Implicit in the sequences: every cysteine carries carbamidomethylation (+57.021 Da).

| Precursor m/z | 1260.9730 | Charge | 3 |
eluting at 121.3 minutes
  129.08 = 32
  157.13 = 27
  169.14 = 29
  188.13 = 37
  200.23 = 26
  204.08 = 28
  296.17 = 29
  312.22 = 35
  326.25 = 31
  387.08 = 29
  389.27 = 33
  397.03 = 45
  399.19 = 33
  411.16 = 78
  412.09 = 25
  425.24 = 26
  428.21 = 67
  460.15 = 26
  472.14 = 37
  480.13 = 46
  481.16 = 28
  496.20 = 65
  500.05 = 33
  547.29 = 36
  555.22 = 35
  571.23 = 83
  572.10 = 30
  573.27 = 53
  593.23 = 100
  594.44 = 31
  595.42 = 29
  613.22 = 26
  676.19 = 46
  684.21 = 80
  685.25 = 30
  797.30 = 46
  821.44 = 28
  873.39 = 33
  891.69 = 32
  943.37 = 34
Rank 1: [Gln->pyro-Glu]-QALDCLLAGCQAITLPLDVAQQM[Oxidation]LNTPAVESAIEK
ID confidence: 90%
Modifications: cyclisation to pyroglutamate on the N-terminus and oxidation on M23; Molecular formula: C162H270N42O55S3; Monoisotopic mass: 3779.8784 Da; Precursor error: +5.0 ppm; Cleavages seen: 11 of 34; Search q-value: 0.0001; Neutral mass: 3779.897 Da; Residues the ladder does not order: Q1-L3, A8-V19, A20-T26, P27-V29, I33-K35
Peak labels:
389.27: y3+
460.15: y4+
547.29: y5+
676.19: y6+
943.37: y9+
873.39: y16++
296.17: b3+
411.16: b4+
571.23: b5+
684.21: b6+
797.30: b7+
129.08: y1-H2O+
412.09: b4+ isotope
572.10: b5+ isotope
685.25: b6+ isotope

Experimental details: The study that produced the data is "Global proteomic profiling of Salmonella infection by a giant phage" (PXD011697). Species: Salmonella phage SPN3US. Sample details: material: cells; medium: M9CA medium with glucose. Proteolysis: trypsin. Instrument: Orbitrap Fusion Lumos. Fragment m/z values are accurate only to about 0.5.